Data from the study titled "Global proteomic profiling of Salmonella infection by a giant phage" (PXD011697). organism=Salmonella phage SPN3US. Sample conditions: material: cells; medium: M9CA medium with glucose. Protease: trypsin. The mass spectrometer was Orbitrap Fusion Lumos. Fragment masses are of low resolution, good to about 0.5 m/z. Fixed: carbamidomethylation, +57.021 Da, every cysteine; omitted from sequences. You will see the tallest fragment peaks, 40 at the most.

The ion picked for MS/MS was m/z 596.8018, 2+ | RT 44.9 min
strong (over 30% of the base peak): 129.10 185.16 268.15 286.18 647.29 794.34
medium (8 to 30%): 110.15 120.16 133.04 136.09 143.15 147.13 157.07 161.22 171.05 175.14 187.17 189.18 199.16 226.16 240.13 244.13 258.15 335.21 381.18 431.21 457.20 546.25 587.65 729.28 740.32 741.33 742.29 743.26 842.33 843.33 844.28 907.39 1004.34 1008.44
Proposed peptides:
- [+42.0106]-AATLFTDQQR: 80%
- something else: 20%
Neutral mass: 1191.589 Da
Annotation: 120.16 immonium F, 157.07 a2 or y1-H2O, 175.14 y1, 185.16 b2, 258.15 a3, 268.15 b3-H2O, 286.18 b3, 381.18 b4-H2O, 431.21 y3, 546.25 y4 or b5, 587.65 precursor-H2O++, 647.29 y5, 794.34 y6, 907.39 y7, 1008.44 y8